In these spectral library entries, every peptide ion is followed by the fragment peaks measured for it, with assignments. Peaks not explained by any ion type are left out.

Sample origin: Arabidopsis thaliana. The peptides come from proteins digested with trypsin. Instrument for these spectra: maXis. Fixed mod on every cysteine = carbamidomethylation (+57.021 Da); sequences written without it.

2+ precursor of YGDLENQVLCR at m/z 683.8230
215.138	7	int LE-28
221.090	14	b2
243.134	6	int LE
244.092	5	int EN
286.140	6	int GDL
318.125	7	y2-17
335.148	31	y2
336.118	94	b3
341.218	11	int QVL
372.148	6	int ENQ
421.206	19	a4
431.205	12	y3-17
448.231	59	y3
449.201	12	b4
455.263	7	int NQVL
472.203	6	int DLEN
547.302	43	y4
675.260	5	b6-17
675.358	37	y5
692.284	7	b6
772.377	14	y6-17
789.400	91	y6
900.433	8	y7-18
918.443	100	y7
1013.518	7	y8-18
1031.526	17	y8
1146.556	33	y9
1186.547	7	y10-17
1203.578	37	y10
P(correct): 0.99

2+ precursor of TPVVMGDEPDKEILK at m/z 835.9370
260.196	14	y2
280.163	9	b3-18
298.175	37	b3
369.248	26	a4
373.277	14	y3
379.235	14	b4-18
397.243	69	b4
427.236	8	int PVVM
500.291	12	a5
502.325	5	y4
510.275	18	b5-18
528.284	35	b5
583.312	4	int PDKEI
585.308	8	b6
630.418	33	y5
637.815	9	y11^2
649.802	19	b12^2
687.353	22	y12^2
697.344	6	b13-18^2
700.334	26	b7
706.340	12	b13^2
736.889	33	y13^2
745.442	4	y6
762.887	10	b14^2
785.411	52	y14^2
801.377	4	a8
811.360	9	b8-18
826.929	34	precursor-18^2
829.374	12	b8
842.498	43	y7
953.523	9	y8-18
971.540	38	y8
1041.464	13	b10
1086.563	26	y9
1143.588	100	y10
1274.630	52	y11
1298.598	15	b12
1373.698	71	y12
1411.672	26	b13
1472.771	13	y13
1524.764	18	b14
P(correct): 0.99

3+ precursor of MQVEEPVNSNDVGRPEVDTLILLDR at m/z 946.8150
229.117	3	int VE
260.106	29	b2
358.161	4	int VEE
359.174	26	b3
471.192	4	b4-17
488.216	18	b4
589.264	6	a5
599.242	6	b5-18
617.259	38	b5
748.923	4	y13^2
778.358	5	b14^2
798.458	5	y14^2
813.371	3	b7
843.531	2	y7
860.444	10	y23^3
891.409	2	b16^2
912.994	2	y16^2
927.429	4	b8
932.435	3	b17-17^2
1013.526	18	y18^2
1103.082	5	y20-17^2
1111.591	100	y20^2
1176.111	33	y21^2
1240.632	52	y22^2
1281.160	2	y23-18^2
1283.721	5	y11
1290.169	79	y23^2
P(correct): 0.99